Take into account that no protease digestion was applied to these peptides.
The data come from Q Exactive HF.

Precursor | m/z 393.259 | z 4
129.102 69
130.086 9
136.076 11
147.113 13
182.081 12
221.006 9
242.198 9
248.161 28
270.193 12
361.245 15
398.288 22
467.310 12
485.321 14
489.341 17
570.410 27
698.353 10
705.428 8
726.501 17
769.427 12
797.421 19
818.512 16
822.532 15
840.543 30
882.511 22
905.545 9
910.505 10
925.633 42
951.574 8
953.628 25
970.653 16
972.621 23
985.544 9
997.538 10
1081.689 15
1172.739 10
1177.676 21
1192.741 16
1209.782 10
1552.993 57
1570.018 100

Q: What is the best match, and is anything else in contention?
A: {"RLKSIKNIQKITK": "very high, 99%"}

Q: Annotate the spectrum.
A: 129.10 = y1-H2O | 130.09 = y1-NH3 | 147.11 = y1 | 242.20 = a2 | 248.16 = y2 | 270.19 = b2 | 361.25 = y3 | 398.29 = b3 | 467.31 = b4-H2O | 485.32 = b4 | 489.34 = y4 | 726.50 = b6 | 822.53 = b7-H2O | 840.54 = b7 | 925.63 = a8 | 953.63 = b8 | 972.62 = y8 | 1081.69 = b9 | 1172.74 = y10 | 1209.78 = b10 | 1570.02 = precursor

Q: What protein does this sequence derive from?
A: ATP synthase F(1) complex subunit gamma, mitochondrial (ATP5F1C, P36542), residues 34 to 46.

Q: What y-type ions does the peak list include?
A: y1, y2, y3, y4, y8 and y10.

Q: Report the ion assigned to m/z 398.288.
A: m/z: 398.288 | Ion: b3 | Description: the first 3 residues (RLK), charge 1+

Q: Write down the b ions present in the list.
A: b2, b3, b4, b6, b7, b8, b9 and b10.